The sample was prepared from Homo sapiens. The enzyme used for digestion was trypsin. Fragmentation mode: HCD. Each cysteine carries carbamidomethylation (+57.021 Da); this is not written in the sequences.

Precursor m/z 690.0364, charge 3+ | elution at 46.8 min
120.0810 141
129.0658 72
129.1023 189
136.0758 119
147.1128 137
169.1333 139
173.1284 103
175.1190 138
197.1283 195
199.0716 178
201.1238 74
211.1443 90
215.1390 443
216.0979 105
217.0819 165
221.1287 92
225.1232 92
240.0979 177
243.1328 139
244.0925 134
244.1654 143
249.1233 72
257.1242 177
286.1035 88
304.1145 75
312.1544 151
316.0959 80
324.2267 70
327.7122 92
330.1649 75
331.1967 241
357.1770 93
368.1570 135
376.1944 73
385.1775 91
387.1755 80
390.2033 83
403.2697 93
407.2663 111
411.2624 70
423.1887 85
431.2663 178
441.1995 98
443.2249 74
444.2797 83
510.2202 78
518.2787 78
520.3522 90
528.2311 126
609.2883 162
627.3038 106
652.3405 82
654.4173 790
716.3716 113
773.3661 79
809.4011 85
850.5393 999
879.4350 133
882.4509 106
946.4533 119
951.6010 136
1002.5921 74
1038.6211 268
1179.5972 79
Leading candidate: ELSESVQQQSTPVPLISPK isolated at M+1 (90%)
PTMs: none; Calculated mass: 2066.0895 Da; Share of listed intensity explained: 66%; Bond coverage: 10 of 18; From protein: MYND-type zinc finger-containing chromatin reader ZMYND8 (ZMYND8, Q9ULU4); Location: 531-549; Precursor neutral mass: 2067.087 Da (M+1 peak); Residues whose order the peaks leave open: E1-L2, E4-Q7, S10-T11, P12-V13, P14-L15
Explained peaks:
  129.1023 y1-H2O
  147.1128 y1
  169.1333 internal PV-CO
  173.1284 internal LS-CO
  197.1283 internal PV
  199.0716 internal SE-H2O
  201.1238 internal LS
  211.1443 internal PL
  215.1390 a2
  216.0979 internal QS
  217.0819 internal SE
  225.1232 b2-H2O
  243.1328 b2
  244.1654 y2
  257.1242 internal QQ
  286.1035 internal SES-H2O
  304.1145 internal SES
  312.1544 b3-H2O
  324.2267 internal PLI
  327.7122 y6++
  330.1649 b3
  331.1967 y3
  407.2663 internal PVPL
  411.2624 internal PLIS
  441.1995 b4-H2O
  443.2249 internal SVQQ
  444.2797 y4
  520.3522 internal PVPLI
  528.2311 b5-H2O
  627.3038 b6-H2O
  654.4173 y6
  773.3661 b7
  850.5393 y8
  1038.6211 y10